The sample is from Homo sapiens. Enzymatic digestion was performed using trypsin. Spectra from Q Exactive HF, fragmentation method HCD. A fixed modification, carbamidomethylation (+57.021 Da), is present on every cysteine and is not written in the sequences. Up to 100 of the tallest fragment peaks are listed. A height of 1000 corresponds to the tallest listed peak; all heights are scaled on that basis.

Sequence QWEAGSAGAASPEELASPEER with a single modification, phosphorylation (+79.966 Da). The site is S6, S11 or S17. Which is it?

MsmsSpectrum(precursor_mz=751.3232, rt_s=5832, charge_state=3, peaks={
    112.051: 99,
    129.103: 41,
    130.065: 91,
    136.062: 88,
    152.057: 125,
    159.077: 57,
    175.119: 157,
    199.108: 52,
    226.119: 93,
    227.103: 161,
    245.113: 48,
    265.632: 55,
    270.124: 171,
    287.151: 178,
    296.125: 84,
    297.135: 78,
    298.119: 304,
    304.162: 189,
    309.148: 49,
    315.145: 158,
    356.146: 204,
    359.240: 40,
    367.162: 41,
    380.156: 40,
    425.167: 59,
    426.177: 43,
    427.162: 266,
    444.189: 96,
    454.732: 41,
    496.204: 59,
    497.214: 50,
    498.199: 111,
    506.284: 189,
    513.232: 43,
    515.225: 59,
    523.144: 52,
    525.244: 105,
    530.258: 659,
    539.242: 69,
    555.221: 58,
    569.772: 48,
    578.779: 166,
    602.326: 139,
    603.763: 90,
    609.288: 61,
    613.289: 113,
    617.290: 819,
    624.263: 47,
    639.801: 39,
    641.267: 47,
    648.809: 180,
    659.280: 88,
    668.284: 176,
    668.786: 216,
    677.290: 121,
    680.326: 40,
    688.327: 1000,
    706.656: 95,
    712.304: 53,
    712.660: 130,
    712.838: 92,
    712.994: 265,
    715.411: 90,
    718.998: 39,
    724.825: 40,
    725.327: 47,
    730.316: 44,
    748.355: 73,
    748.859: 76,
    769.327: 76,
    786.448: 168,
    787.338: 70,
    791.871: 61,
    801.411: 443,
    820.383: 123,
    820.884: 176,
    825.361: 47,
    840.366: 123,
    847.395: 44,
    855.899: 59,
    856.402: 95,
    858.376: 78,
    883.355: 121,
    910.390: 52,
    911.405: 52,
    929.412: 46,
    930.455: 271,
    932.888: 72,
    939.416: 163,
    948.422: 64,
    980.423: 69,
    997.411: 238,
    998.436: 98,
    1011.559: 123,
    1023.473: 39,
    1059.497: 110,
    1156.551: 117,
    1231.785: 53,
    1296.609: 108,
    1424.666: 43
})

The modification is located at S11, i.e. QWEAGSAGAAS[Phospho]PEELASPEER. Looking at b6 at 659.280, b8 at 787.338 and b9 at 858.376, the match is with S11, not with S6. Fits S11, not S17: y5 at 617.290, y6 at 688.327 and y7 at 801.411.

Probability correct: 0.99
Peak assignments: internal SA = 159.077; y1 = 175.119; internal PE-CO = 199.108; internal PE = 227.103; y4++ = 265.632; a2 = 287.151; b2-H2O = 297.135; b2-NH3 = 298.119; y2 = 304.162; y5++ = 309.148; b2 = 315.145; internal PEE = 356.146; b3-H2O = 426.177; b3-NH3 = 427.162; b3 = 444.189; b4-H2O = 497.214; b4-NH3 = 498.199; y4-NH3 = 513.232; b4 = 515.225; internal S[Phospho]PEE = 523.144; y4 = 530.258; b5-NH3 = 555.221; y10-H2O++ = 569.772; y10++ = 578.779; y11-H3PO4++ = 613.289; y5 = 617.290; b6-H2O = 641.267; y12-H3PO4++ = 648.809; b6 = 659.280; y6 = 688.327; b7-H2O = 712.304; y14-H3PO4++ = 712.838; b7 = 730.316; y15-H3PO4++ = 748.355; y15-H3PO4++ isotope = 748.859; b8-H2O = 769.327; b8 = 787.338; y16-H3PO4++ = 791.871; y7 = 801.411; y17-H3PO4++ = 820.383; y17-H3PO4++ isotope = 820.884; b9-H2O = 840.366; y18-H3PO4++ = 855.899; y18-H3PO4++ isotope = 856.402; b9 = 858.376; b10-H2O = 911.405; b10 = 929.412; y8 = 930.455; b11-H3PO4 = 998.436; y9 = 1059.497; y10 = 1156.551; y12-H3PO4 = 1296.609; y14-H3PO4 = 1424.666